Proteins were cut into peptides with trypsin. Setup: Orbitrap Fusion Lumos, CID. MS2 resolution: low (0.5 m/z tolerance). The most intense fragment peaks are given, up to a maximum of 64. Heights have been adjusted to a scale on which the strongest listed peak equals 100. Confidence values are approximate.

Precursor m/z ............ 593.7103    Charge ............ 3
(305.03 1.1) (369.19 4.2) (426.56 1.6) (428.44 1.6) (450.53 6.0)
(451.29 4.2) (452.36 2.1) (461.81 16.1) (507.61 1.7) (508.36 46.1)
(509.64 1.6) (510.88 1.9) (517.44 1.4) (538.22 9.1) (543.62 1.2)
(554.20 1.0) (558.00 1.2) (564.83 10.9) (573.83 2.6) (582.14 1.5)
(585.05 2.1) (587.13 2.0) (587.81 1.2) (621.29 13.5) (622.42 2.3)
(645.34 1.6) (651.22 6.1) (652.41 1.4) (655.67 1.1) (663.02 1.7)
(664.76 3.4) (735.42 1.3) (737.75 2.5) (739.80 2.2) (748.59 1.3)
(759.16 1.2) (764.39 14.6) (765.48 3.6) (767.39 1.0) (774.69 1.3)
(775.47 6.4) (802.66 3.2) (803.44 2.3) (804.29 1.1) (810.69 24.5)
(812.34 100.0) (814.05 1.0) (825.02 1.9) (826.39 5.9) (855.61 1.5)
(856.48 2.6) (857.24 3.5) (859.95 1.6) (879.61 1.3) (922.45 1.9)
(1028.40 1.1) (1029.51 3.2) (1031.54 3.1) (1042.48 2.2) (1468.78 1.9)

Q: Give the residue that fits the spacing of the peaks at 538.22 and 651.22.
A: The peaks are 113.00 apart, matching leucine or isoleucine (L/I) with residue mass 113.08.

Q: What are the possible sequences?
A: [TMTpro]-K[TMTpro]YDIISK[TMTpro], 99%

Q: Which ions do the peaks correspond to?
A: b_3++ = 508.36 | y_4 = 764.39 | b_5++ = 621.29 | b_4++ = 564.83 | y_2 = 538.22 | y_3 = 651.22 | b_1++ = 369.19 | y_4 iso1 = 765.48 | b_6++ = 664.76 | y_6 = 1042.48 | y_3 iso1 = 652.41

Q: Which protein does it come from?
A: Titin (TTN, Q8WZ42), residues 13345 to 13351.

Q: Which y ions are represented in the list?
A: y2, y3, y4 and y6.